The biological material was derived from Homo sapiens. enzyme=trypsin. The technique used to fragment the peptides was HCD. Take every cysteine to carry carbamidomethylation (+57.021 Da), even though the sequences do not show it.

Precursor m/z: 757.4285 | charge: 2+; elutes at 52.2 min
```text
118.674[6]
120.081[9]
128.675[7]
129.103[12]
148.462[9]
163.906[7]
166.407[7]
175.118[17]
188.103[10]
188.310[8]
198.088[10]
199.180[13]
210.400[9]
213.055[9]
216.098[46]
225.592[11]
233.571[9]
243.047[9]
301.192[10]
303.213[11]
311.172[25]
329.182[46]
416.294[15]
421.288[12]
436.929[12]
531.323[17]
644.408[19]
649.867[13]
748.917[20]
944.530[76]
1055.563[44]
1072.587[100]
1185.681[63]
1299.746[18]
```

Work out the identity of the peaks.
[(175.118, "y1"), (188.103, "a2"), (198.088, "b2-H2O"), (216.098, "b2"), (303.213, "y2"), (311.172, "b3-H2O"), (329.182, "b3"), (416.294, "y3"), (531.323, "y4"), (644.408, "y5"), (748.917, "prec-NH3²⁺"), (944.530, "y7"), (1055.563, "y8-NH3"), (1072.587, "y8"), (1185.681, "y9")]

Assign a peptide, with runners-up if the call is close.
- NTLLQNWLDIKR [99%]

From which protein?
Inactive tyrosine-protein kinase PEAK1 (PEAK1, Q9H792), residues 1688 to 1699.

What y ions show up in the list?
y1, y2, y3, y4, y5, y7, y8 and y9.